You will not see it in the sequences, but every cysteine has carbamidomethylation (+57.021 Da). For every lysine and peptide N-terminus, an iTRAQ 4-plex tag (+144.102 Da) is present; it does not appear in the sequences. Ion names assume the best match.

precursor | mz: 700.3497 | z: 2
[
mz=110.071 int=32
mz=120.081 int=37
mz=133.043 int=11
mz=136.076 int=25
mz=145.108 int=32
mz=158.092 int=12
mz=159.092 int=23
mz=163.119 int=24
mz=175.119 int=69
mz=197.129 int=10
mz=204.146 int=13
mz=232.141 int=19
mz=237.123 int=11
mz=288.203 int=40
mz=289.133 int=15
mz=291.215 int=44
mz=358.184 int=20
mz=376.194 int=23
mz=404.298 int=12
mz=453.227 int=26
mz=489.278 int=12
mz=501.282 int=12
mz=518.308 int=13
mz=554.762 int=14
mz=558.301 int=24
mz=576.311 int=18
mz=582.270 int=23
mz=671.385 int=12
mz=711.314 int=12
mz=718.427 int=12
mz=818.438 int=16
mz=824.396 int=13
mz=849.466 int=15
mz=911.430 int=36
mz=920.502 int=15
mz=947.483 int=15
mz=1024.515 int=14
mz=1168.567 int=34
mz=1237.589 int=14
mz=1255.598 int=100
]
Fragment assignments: y1 (175.119), y3 (453.227), y4 (582.270), y5 (711.314), y6 (824.396), y7 (911.430), y8 (1024.515), y10 (1168.567), b1 (232.141), b3 (376.194), b4 (489.278), b5 (576.311), b7 (818.438), b8 (947.483), y1-17 (158.092), y2-17 (289.133), b3-18 (358.184), b5-18 (558.301), b6-18 (671.385), a1 (204.146), immonium F (120.081), tag ion (145.108)
Sequence: SGSLSIEEFMR (confidence 0.99)
Formula: C57[13C]3H98N15[15N]O20S; Bond coverage: 8 of 10; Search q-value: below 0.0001; Source protein: Calcineurin subunit B type 2 (Ppp3r2, Q63811); Residues: 35-45; Organism: Mus musculus; Observed mass: 1398.685 Da

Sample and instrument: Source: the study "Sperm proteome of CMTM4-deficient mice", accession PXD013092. The specimen is from Mus musculus. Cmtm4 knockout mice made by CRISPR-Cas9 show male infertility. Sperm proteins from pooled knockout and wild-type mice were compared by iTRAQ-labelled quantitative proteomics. Proteins were proteolysed with trypsin. Data were collected on Q Exactive.